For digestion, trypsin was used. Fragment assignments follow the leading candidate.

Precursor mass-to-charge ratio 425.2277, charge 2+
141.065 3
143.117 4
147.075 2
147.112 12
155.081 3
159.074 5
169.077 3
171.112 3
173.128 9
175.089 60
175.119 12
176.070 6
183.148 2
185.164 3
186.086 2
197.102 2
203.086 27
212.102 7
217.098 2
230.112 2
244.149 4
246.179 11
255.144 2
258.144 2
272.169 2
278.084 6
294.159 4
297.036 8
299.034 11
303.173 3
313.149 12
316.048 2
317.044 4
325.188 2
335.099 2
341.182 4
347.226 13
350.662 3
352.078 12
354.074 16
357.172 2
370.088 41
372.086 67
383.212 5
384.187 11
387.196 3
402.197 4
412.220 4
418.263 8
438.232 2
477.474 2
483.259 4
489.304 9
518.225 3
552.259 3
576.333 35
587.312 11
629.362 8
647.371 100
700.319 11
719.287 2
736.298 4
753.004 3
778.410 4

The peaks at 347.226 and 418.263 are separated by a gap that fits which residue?
The interval measures 71.037 and matches alanine (A), residue mass 71.037.

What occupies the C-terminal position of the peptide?
Lysine (K).

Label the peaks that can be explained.
int(AS-H2O) at 141.065, y(1) at 147.112, int(AS) at 159.074, a(2) at 175.089, b(2) at 203.086, int(ASA-H2O) at 212.102, int(ASA) at 230.112, y(2) at 246.179, y(3) at 347.226, y(4) at 418.263, y(5) at 489.304, y(6) at 576.333, y(7)-H2O at 629.362, y(7) at 647.371, y(8) at 778.410

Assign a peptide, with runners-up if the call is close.
AMASAATVK
Match probability: 0.99
Next best: none found